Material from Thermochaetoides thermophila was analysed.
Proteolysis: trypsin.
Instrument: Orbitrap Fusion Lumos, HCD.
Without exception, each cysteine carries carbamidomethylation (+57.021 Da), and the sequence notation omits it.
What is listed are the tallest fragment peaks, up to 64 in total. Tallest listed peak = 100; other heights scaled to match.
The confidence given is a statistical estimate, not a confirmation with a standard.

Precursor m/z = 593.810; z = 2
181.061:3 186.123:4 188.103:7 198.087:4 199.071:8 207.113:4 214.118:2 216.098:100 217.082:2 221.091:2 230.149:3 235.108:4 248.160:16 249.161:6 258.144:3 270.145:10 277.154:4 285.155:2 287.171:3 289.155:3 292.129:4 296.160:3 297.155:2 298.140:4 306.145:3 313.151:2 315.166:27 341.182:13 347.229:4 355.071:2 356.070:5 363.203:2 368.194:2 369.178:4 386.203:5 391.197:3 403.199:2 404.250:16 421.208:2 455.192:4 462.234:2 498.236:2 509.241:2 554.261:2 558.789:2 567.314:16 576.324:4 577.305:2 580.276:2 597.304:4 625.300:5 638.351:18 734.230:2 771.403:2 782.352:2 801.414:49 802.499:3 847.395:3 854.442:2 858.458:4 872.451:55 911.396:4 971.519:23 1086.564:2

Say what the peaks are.
y2 +TK 248.160, y3 +V 347.229, y4 +G 404.250, y5 +Y 567.314, y6 +A 638.351, y7 +Y 801.414, y8 +A 872.451, y9 +V 971.519, b2 +TN 216.098, b3 +V 315.166, b4 +A 386.203, y2-H2O 230.149, y8-H2O 854.442, b2-H2O 198.087, b2-NH3 199.071, b3-H2O 297.155, b3-NH3 298.140, b4-H2O 368.194, b4-NH3 369.178, a2 188.103, a3 287.171, internal NV-CO 186.123, internal AY-CO 207.113, internal NV 214.118, internal YG 221.091, internal AY 235.108, internal GVT 258.144, internal NVA 285.155, internal AYG 292.129, internal AYA 306.145, internal AYGV 391.197, internal YGVT 421.208, internal YAYG 455.192

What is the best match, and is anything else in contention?
  TNVAYAYGVTK 99%